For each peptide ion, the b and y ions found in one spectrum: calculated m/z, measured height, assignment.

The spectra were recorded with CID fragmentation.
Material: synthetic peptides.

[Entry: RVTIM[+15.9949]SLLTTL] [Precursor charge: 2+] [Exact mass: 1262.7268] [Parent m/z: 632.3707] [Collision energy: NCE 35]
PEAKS
    233.150; 32 [y_2+]
    256.177; 1 [b_2+]
    309.176; 1 [b_5++]
    334.197; 33 [y_3+]
    357.224; 2 [b_3+]
    409.234; 7 [b_7++]
    447.281; 19 [y_4+]
    465.776; 33 [b_8++]
    470.309; 9 [b_4+]
    516.299; 45 [b_9++]
    560.365; 5 [y_5+]
    566.823; 22 [b_10++]
    617.344; 17 [b_5+]
    647.397; 5 [y_6+]
    704.376; 6 [b_6+]
    794.433; 6 [y_7+]
    817.460; 51 [b_7+]
    907.517; 1 [y_8+]
    930.544; 100 [b_8+]
    1008.565; 1 [y_9+]
    1031.592; 76 [b_9+]
    1107.633; 1 [y_10+]
    1132.639; 3 [b_10+]
END

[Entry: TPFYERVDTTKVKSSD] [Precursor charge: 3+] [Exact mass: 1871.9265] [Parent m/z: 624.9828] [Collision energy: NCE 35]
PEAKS
    199.108; 3 [b_2+]
    221.077; 1 [y_2+]
    268.140; 1 [y_5++]
    308.109; 1 [y_3+]
    332.187; 2 [y_6++]
    346.176; 4 [b_3+]
    382.711; 2 [y_7++]
    397.695; 3 [b_6++]
    433.235; 26 [y_8++]
    436.204; 5 [y_4+]
    447.229; 3 [b_7++]
    490.748; 3 [y_9++]
    504.743; 7 [b_8++]
    509.239; 6 [b_4+]
    535.272; 14 [y_5+]
    540.283; 7 [y_10++]
    555.267; 4 [b_9++]
    605.791; 5 [b_10++]
    618.333; 3 [y_11++]
    638.282; 2 [b_5+]
    663.367; 9 [y_6+]
    669.838; 8 [b_11++]
    682.854; 14 [y_12++]
    719.372; 4 [b_12++]
    764.386; 52 [y_13++]
    764.415; 52 [y_7+]
    783.420; 8 [b_13++]
    794.383; 2 [b_6+]
    826.936; 2 [b_14++]
    837.920; 100 [y_14++]
    865.463; 10 [y_8+]
    870.452; 7 [b_15++]
    886.447; 13 [y_15++]
    893.452; 2 [b_7+]
    980.490; 2 [y_9+]
    1008.479; 8 [b_8+]
    1079.558; 1 [y_10+]
    1109.526; 1 [b_9+]
    1210.574; 1 [b_10+]
END

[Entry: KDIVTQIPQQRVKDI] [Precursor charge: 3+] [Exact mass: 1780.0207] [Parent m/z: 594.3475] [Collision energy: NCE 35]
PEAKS
    244.129; 3 [b_2+]
    247.129; 5 [y_2+]
    279.168; 1 [b_5++]
    343.198; 2 [b_6++]
    357.213; 2 [b_3+]
    375.224; 2 [y_3+]
    448.266; 3 [b_8++]
    456.282; 5 [b_4+]
    474.292; 5 [y_4+]
    492.285; 32 [y_8++]
    512.295; 2 [b_9++]
    548.827; 13 [y_9++]
    557.329; 14 [b_5+]
    576.325; 37 [b_10++]
    612.857; 7 [y_10++]
    630.393; 3 [y_5+]
    654.375; 4 [b_11++]
    663.380; 21 [y_11++]
    685.388; 16 [b_6+]
    703.909; 10 [b_12++]
    712.915; 18 [y_12++]
    758.452; 5 [y_6+]
    767.957; 26 [b_13++]
    769.457; 28 [y_13++]
    798.472; 13 [b_7+]
    825.470; 4 [b_14++]
    826.970; 100 [y_14++]
    886.510; 2 [y_7+]
    895.525; 1 [b_8+]
    983.563; 27 [y_8+]
    1096.647; 1 [y_9+]
    1224.706; 1 [y_10+]
    1325.754; 1 [y_11+]
END

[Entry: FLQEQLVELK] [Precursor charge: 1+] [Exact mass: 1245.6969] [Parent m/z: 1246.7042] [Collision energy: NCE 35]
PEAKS
    389.218; 15 [b_3+]
    389.239; 15 [y_3+]
    488.308; 28 [y_4+]
    518.261; 23 [b_4+]
    601.392; 47 [y_5+]
    646.320; 31 [b_5+]
    729.451; 32 [y_6+]
    759.404; 71 [b_6+]
    858.472; 93 [b_7+]
    858.493; 93 [y_7+]
    986.552; 24 [y_8+]
    987.515; 100 [b_8+]
    1099.636; 7 [y_9+]
    1100.599; 58 [b_9+]
END

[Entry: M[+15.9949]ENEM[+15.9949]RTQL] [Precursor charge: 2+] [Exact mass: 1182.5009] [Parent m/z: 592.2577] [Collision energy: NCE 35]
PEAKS
    259.158; 7 [y_4++]
    260.160; 6 [y_2+]
    277.085; 8 [b_2+]
    361.208; 5 [y_3+]
    391.128; 6 [b_3+]
    412.157; 2 [b_6++]
    454.219; 6 [y_7++]
    462.681; 9 [b_7++]
    518.740; 34 [y_8++]
    520.171; 12 [b_4+]
    526.710; 100 [b_8++]
    664.345; 14 [y_5+]
    667.206; 6 [b_5+]
    793.387; 12 [y_6+]
    823.307; 10 [b_6+]
    907.430; 24 [y_7+]
    924.355; 19 [b_7+]
    1036.473; 2 [y_8+]
    1052.414; 1 [b_8+]
END